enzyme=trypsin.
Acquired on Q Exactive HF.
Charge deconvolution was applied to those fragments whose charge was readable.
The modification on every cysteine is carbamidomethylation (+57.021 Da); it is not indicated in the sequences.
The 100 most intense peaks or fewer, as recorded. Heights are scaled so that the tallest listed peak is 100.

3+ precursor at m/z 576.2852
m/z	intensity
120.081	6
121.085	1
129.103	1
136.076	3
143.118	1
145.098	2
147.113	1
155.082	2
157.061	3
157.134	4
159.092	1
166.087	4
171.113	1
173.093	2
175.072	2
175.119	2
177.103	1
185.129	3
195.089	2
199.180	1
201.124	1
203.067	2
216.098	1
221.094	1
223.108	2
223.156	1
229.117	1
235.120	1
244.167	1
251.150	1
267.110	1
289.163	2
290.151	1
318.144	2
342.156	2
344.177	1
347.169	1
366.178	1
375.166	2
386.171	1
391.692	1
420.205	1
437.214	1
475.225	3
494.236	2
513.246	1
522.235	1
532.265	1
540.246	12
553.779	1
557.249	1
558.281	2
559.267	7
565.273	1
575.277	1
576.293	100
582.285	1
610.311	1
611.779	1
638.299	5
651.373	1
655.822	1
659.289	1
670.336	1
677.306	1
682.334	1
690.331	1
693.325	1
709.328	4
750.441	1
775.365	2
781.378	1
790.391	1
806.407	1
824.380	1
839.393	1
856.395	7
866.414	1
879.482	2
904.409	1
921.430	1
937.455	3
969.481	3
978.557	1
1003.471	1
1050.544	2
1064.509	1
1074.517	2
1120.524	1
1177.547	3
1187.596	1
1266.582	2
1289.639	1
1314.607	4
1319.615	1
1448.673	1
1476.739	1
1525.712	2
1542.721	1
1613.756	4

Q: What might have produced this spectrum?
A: IAVEHGAQMIHPGYGF
Certainty: almost certain

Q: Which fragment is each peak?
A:
imm. F	120.081
imm. F M+1	121.085
imm. Y	136.076
a2	157.134
y1	166.087
b2	185.129
y2	223.108
internal PGY	318.144
internal VEH	366.178
internal PGYG	375.166
y3	386.171
internal AVEH	437.214
y5	540.246
y6	677.306
b15++	781.378
y7	790.391
b8	806.407
y8	921.430
b9	937.455
b10	1050.544
y10	1120.524
y11	1177.547
b11	1187.596
y12	1314.607
y14	1542.721
y15	1613.756

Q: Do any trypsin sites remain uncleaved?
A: The peptide contains none.